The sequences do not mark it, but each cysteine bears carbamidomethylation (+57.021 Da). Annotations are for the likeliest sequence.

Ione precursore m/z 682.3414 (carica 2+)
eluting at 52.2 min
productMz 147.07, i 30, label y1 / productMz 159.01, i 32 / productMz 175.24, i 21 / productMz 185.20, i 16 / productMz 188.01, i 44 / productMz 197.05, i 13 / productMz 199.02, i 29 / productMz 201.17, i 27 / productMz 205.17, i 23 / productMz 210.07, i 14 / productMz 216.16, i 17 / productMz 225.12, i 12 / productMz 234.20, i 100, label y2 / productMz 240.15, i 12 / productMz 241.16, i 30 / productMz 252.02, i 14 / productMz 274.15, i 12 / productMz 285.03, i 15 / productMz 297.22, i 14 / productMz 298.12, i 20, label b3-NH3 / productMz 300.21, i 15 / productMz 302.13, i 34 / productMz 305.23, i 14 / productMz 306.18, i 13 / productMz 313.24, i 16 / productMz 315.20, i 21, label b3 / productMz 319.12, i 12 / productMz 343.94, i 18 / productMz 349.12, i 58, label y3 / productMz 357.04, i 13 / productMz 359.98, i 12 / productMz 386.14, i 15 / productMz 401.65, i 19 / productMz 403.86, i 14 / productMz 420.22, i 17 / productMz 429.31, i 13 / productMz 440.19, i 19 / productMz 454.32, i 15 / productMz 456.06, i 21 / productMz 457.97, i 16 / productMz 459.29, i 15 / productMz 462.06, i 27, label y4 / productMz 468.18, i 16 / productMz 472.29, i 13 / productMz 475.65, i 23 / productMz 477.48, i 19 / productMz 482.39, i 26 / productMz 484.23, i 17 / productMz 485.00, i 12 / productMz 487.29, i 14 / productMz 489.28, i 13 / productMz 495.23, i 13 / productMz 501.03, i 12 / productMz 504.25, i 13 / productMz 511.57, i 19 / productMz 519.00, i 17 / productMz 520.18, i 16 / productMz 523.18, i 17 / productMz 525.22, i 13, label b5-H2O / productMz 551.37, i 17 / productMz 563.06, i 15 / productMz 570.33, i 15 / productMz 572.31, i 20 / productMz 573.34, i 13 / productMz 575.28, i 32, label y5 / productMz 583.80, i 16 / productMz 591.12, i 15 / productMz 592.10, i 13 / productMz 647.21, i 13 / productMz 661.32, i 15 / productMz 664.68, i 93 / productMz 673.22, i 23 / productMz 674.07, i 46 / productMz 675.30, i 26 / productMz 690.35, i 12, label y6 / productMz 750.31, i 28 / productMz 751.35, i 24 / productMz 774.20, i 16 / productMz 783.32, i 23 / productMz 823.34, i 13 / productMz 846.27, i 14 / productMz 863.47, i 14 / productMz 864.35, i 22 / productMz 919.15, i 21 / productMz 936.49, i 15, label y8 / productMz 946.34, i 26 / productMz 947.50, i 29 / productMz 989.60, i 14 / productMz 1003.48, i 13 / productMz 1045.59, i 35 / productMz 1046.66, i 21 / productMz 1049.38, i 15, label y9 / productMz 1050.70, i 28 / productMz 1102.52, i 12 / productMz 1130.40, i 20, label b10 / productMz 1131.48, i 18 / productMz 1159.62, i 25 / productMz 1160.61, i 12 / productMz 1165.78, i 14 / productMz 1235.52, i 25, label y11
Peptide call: KADLDMDLLN(+0.98)SK, probability 99%
Precursor mass error: -1.3 ppm; Cleavages seen: 9 of 11; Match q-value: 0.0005; Taxon: Homo sapiens

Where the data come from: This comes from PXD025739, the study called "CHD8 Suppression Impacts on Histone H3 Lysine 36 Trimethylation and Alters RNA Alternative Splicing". Sample origin: Homo sapiens. Conditions of this sample: strain: iPSC-derived neural progenitor line GM8330-8; material: nuclear fraction; treatment: CHD8 immunoprecipitation (antibody NB100-60418, C-terminal); extract: co-immunoprecipitate, in-gel trypsin digest. Digestion of the proteins employed trypsin. Instrument: Orbitrap Fusion, HCD. Expect fragment mass errors of up to 0.5 m/z.